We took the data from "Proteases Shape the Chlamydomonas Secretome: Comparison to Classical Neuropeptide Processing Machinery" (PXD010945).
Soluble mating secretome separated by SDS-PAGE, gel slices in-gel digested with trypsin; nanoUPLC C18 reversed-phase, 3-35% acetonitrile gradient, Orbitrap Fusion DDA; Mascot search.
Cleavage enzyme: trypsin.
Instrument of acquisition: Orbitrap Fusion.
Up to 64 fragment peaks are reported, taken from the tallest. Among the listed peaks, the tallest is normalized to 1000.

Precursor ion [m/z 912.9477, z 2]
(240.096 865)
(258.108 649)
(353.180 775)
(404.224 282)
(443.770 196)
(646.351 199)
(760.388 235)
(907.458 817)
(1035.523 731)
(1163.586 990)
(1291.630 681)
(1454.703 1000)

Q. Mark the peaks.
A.
- y3 +QTR, 404.224
- y5 +LE, 646.351
- y6 +N, 760.388
- y7 +F, 907.458
- y8 +Q, 1035.523
- y9 +Q, 1163.586
- y10 +Q, 1291.630
- y11 +Y, 1454.703
- b2 +EQ, 258.108
- b2-H2O, 240.096
- b3-H2O, 353.180

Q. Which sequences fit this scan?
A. EQLYQQQFNLEQTR 0.99

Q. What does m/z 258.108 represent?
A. m/z: 258.108 | Ion: b2 | Description: the first 2 residues (EQ), charge 1+

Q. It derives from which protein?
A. Charged multivesicular body protein 5 (CHLRE_13g577950v5, A0A2K3D047), residues 80 to 93.

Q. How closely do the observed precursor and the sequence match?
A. Expected m/z 912.9474; deviation +0.3 ppm.